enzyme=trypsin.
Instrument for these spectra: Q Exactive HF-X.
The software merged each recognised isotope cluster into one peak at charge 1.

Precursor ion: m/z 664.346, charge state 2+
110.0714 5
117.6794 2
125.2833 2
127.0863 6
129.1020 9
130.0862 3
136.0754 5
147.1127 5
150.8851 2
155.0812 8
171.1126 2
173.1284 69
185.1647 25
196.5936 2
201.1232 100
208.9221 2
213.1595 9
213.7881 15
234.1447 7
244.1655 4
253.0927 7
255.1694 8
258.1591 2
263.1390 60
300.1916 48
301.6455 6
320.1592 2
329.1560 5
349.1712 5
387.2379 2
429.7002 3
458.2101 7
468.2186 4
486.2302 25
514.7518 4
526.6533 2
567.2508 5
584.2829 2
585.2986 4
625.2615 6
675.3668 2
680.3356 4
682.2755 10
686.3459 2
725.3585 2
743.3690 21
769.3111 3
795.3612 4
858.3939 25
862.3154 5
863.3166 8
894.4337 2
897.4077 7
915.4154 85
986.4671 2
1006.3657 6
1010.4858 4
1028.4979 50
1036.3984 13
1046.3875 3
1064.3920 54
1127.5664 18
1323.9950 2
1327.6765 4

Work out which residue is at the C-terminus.
Lysine, written K.

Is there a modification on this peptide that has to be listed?
Yes, the peptide carries deamidation on N6.

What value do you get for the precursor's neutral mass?
1326.677 Da; that is (m/z − 1.00728) times 2.

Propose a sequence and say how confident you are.
SIVLGN[+0.9840]GTVHDSK (confidence 99%)

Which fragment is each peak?
110.0714 → imm H
129.1020 → y_1-H2O
130.0862 → y_1-NH3
147.1127 → y_1
171.1126 → int. LG
173.1284 → a_2
185.1647 → int. IV-CO
201.1232 → b_2
213.1595 → int. IV
234.1447 → y_2
253.0927 → int. HD
300.1916 → b_3
349.1712 → y_3
429.7002 → y_8²⁺
458.2101 → y_9²⁺
468.2186 → y_4-H2O
486.2302 → y_4
514.7518 → y_10²⁺
585.2986 → y_5
686.3459 → y_6
725.3585 → y_7-H2O
743.3690 → y_7
858.3939 → y_8
897.4077 → y_9-H2O
915.4154 → y_9
1010.4858 → y_10-H2O
1028.4979 → y_10
1127.5664 → y_11
1327.6765 → p

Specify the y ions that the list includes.
y1, y2, y3, y4, y5, y6, y7, y8, y9, y10 and y11.